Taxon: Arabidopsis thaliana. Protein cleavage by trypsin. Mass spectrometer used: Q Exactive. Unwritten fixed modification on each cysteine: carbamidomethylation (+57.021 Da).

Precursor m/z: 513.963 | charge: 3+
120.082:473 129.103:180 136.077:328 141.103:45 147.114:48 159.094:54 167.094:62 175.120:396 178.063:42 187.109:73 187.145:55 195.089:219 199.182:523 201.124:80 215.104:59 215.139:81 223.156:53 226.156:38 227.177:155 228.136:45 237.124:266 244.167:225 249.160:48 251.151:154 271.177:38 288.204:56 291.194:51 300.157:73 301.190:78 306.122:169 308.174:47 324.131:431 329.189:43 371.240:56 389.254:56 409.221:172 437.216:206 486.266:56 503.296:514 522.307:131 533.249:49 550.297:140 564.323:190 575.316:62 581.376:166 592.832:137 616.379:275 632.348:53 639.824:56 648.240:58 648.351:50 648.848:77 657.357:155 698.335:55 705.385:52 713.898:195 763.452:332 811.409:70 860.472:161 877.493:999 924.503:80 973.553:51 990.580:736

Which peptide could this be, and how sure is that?
ILEGHLNFLNTIR - near certain, 99%

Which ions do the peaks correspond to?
[(120.082, "imm(F)"), (167.094, "int GH-28"), (175.120, "y1"), (187.145, "int TI-28"), (195.089, "int GH"), (199.182, "a2"), (215.139, "int TI"), (223.156, "int HL-28"), (227.177, "b2"), (228.136, "int LN"), (251.151, "int HL"), (271.177, "y2-17"), (288.204, "y2"), (300.157, "int LEG"), (306.122, "int EGH-18"), (308.174, "int GHL"), (324.131, "int EGH"), (371.240, "y3-18"), (389.254, "y3"), (437.216, "int LEGH"), (486.266, "y4-17"), (503.296, "y4"), (522.307, "a5"), (550.297, "b5"), (564.323, "y9(2+)"), (592.832, "y10(2+)"), (616.379, "y5"), (648.351, "y11-18(2+)"), (648.848, "y11-17(2+)"), (657.357, "y11(2+)"), (705.385, "y12-17(2+)"), (713.898, "y12(2+)"), (763.452, "y6"), (860.472, "y7-17"), (877.493, "y7"), (924.503, "b8"), (973.553, "y8-17"), (990.580, "y8")]

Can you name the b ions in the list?
b2, b5 and b8.

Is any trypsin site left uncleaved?
None present.

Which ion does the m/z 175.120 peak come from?
That's y1 at m/z 175.120, in other words the last residue (R), charge 1+.

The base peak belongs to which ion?
The identity of the m/z 877.493 peak is y7: the last 7 residues (NFLNTIR), charge 1+.